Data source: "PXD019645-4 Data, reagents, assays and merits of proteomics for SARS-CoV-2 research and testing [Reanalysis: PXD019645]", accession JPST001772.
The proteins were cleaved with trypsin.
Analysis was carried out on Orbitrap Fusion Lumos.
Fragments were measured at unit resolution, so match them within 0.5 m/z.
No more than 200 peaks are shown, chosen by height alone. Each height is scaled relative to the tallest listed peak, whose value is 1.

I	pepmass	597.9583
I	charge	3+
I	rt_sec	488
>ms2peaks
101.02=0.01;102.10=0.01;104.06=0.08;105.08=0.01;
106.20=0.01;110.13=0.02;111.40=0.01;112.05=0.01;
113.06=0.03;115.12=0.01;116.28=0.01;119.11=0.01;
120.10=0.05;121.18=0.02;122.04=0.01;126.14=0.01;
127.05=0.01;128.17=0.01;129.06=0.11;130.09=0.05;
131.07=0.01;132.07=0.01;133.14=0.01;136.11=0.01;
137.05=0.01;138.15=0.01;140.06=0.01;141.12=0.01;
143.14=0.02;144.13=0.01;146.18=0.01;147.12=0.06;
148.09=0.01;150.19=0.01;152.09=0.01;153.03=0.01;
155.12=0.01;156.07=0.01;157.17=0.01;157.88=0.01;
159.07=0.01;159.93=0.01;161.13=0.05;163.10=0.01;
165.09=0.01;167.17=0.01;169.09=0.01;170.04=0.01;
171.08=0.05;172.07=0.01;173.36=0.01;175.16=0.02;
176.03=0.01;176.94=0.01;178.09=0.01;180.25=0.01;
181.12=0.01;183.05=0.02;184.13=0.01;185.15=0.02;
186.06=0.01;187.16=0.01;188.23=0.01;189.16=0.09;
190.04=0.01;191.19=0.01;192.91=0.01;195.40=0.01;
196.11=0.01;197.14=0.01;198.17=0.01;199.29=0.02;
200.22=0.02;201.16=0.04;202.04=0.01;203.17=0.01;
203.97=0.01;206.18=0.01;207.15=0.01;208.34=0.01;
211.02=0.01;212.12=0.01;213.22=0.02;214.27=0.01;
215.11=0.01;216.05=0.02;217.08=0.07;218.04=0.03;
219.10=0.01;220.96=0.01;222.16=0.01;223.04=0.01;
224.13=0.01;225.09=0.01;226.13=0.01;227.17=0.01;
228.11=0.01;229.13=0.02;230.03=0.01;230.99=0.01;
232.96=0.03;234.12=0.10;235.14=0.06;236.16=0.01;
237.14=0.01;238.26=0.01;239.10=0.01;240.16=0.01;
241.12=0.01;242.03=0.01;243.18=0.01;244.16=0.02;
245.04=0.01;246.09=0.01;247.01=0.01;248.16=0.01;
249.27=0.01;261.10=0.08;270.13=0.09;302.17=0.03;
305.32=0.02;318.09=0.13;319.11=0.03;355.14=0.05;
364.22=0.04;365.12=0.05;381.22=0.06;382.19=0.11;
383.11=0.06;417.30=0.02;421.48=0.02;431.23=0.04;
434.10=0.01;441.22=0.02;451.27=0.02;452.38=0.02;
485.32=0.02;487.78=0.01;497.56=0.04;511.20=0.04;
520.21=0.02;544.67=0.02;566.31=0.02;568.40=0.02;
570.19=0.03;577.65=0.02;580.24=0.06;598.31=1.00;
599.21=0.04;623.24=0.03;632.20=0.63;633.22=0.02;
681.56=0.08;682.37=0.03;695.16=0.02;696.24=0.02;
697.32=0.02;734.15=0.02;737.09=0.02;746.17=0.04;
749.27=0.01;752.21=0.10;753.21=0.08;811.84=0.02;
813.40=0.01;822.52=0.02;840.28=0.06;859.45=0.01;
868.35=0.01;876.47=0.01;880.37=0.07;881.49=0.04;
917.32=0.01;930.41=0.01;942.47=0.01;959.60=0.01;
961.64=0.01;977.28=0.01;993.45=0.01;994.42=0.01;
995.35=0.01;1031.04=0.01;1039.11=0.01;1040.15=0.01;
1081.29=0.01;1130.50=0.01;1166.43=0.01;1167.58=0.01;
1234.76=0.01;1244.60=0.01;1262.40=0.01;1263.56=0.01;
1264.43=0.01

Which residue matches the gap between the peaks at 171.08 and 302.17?
A difference of 131.09 is observed; it matches methionine (M), residue mass 131.04.

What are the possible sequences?
LGMEVPGDIKGETC[+57.0215]SAK
P(correct): 99%
Runners-up: none

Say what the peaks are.
- 104.06: M immonium
- 129.06: y1-H2O
- 143.14: a2
- 147.12: y1
- 171.08: b2
- 302.17: b3
- 431.23: b4
- 566.31: y5
- 632.20: y12²⁺
- 681.56: y13²⁺
- 695.16: y6
- 752.21: y7
- 840.28: y16²⁺
- 880.37: y8
- 881.49: y8 isotope

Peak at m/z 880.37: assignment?
The peak at m/z 880.37 is assigned to y8, which represents the last 8 residues (KGETCSAK), charge 1+.

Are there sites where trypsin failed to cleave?
The missed-cleavage count is 1, with no cut after K10.

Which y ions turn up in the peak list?
y1, y5, y6, y7, y8, y12, y13 and y16.

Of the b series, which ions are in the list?
b2, b3 and b4.